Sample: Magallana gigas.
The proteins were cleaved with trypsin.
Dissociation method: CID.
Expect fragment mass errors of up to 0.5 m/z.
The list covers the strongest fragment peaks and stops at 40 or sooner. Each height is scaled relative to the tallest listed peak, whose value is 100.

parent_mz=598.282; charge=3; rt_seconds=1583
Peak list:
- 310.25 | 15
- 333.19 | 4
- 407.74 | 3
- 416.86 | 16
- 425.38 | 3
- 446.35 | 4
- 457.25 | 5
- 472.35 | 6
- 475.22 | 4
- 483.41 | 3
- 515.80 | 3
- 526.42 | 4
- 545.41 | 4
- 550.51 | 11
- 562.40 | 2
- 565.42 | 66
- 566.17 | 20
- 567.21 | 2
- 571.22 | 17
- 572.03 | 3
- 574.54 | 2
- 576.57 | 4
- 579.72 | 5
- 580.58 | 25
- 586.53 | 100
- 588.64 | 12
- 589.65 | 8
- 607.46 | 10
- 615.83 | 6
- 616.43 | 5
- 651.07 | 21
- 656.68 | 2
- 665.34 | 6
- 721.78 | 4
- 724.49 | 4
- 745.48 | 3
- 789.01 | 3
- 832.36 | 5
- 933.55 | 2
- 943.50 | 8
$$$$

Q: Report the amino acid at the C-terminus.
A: K (lysine).

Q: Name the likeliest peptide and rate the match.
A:
1. ESEM[Oxidation]SNRPTEAVIGEK	99%

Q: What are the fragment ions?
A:
333.19	y3
446.35	y4
545.41	y5
616.43	y6
745.48	y7
943.50	y9
472.35	y9++
550.51	y10++
607.46	y11++
651.07	y12++
724.49	y13++
789.01	y14++
475.22	b4-H2O
416.86	b7-H2O++
515.80	b9-H2O++
580.58	b10-H2O++ or b10-NH3++

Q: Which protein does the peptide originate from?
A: Muscle LIM protein Mlp84B (CGI_10003462, K1R781), residues 105 to 120 (not unique: other genes encoding it, 1).